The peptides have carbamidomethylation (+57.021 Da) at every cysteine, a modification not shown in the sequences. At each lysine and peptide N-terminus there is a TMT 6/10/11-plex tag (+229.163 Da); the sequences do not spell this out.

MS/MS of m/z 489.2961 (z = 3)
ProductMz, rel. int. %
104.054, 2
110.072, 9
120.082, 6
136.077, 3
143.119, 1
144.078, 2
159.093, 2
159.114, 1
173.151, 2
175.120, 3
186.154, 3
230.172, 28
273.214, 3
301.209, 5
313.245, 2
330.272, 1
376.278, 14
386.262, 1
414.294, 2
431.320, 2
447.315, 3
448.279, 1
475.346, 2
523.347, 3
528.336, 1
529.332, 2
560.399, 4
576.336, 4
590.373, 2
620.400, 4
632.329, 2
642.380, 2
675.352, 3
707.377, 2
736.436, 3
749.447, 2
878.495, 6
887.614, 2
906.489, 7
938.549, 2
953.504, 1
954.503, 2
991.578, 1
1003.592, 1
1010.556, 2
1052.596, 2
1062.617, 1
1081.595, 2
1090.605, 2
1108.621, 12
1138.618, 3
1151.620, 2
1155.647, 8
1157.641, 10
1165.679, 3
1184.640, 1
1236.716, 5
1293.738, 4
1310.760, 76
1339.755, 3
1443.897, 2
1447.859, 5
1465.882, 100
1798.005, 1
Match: AINGGLELAK + a sodium ion in place of a proton (+21.982 Da) (site open)
Certainty: about even
Alternative assignments: n/a
Neutral mass: 1464.866 Da
Fragment assignments: 230.172 [cleaved tag] | 273.214 [a1] | 301.209 [b1] | 376.278 [y1] | 414.294 [b2] | 447.315 [y2] | 528.336 [b3] | 560.399 [y3] | 642.380 [b5] | 878.495 [a7] | 906.489 [b7] | 938.549 [y7] | 1052.596 [y8] | 1062.617 [a9] | 1090.605 [b9] | 1165.679 [y9] | 1465.882 [prec]

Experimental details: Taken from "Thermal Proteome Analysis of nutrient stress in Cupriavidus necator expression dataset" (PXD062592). Sample source (organism): Cupriavidus necator H16. Experimental condition: strain: H16; material: cells. The proteins were cleaved with trypsin. Mass spectrometer used: Q Exactive. These are deconvoluted peaks, so an ion of higher charge, the precursor included, can appear at its 1+ m/z.